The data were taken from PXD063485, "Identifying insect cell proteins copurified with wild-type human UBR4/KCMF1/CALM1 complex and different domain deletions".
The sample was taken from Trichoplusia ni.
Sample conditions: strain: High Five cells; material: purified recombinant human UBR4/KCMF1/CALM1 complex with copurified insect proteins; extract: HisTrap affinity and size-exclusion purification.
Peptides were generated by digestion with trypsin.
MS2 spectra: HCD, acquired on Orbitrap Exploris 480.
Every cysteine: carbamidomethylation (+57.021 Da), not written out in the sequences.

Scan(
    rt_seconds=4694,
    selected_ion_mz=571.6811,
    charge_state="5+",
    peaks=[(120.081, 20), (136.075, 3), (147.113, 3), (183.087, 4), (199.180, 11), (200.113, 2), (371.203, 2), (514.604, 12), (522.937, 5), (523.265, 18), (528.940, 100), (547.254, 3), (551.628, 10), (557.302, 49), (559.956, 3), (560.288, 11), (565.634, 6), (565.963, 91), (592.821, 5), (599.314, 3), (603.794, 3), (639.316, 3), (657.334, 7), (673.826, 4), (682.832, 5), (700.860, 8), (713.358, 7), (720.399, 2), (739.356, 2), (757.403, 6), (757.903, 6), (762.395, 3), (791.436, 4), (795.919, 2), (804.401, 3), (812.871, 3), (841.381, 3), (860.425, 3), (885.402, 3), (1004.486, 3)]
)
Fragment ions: 147.113 y1 +K, 371.203 y3 +HS, 599.314 y5 +DL, 713.358 y6 +N, 860.425 y7 +F, 1004.486 y9 +GS, 795.919 b14^2, 199.180 a2, 120.081 imm F
Top candidate: LINERDEQIAHLASMEGSFNDLHSK
Confidence in the match: 0.90
PTMs: none
Chemical formula: C121H192N36O42S
Theoretical neutral mass: 2853.3716 Da
Mass error: -0.9 ppm
Bonds covered: 7 of 24
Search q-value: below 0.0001
From protein: Uncharacterized protein LOC113504913 (LOC113504913, A0A7E5WSE6)
Protein positions: 1631-1655
Organism: Trichoplusia ni
Precursor neutral mass: 2853.369 Da
Residues the ladder does not order: L1-S14, M15-E16, G17-S18, D21-L22, H23-S24